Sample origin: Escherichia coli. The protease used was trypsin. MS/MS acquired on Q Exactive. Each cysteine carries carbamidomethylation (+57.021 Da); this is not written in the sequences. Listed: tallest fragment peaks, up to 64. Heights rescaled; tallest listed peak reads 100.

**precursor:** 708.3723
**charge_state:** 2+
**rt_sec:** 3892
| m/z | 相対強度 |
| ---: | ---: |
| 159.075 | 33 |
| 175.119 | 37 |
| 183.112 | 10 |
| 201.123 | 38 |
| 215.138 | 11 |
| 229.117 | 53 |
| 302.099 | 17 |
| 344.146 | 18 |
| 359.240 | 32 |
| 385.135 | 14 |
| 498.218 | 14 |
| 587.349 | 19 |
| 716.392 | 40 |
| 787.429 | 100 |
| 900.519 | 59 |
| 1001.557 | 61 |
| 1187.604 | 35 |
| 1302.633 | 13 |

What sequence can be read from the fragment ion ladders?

The precursor at m/z 708.3723 with charge 2+ has a neutral mass of 1414.730 Da.

y series | from C-terminus | start H2O + H+ (19.018):
y1 175.119: +156.101 = R
y3 359.240: +184.121 = a gap, perhaps A + L/I
y5 587.349: +228.109 = a gap, perhaps D + L/I, or E + V, or M + P
y6 716.392: +129.043 = E
y7 787.429: +71.037 = A
y8 900.519: +113.090 = L/I
y9 1001.557: +101.038 = T
y11 1187.604: +186.047 = a gap, perhaps A + D, or E + G
y12 1302.633: +115.029 = D
From the end of the y ladder to the whole peptide (MH+): 113.10 = L/I

Beginning at a proton (1.007), read the b ions from the N-terminus:
b2 229.117: +228.110 = a gap, perhaps D + L/I, or E + V, or M + P
b3 344.146: +115.029 = a gap consistent with D

Given the precursor mass, the b ion at 344.146 and the y ion at 1001.557 break bonds that are 71.04 apart: A

Sequence with mass gaps: LD<gap 115.029>ATLAE<gap 228.109><gap 184.121>R. Each L may be isoleucine.

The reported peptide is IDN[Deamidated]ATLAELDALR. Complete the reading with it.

115.029 Da is N[Deamidated], whose residues add up to 115.027.
228.109 Da is LD, whose residues add up to 228.111.
184.121 Da is AL, whose residues add up to 184.121.
Peptide mass: 1414.730 Da (calculated).

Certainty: 99%
Interpreted peaks: y1 175.119; a2 201.123; internal-TL 215.138; b2 229.117; internal-DN[Deamidated]A 302.099; b3 344.146; y3 359.240; b5-H2O 498.218; y5 587.349; y6 716.392; y7 787.429; y8 900.519; y9 1001.557; y11 1187.604; y12 1302.633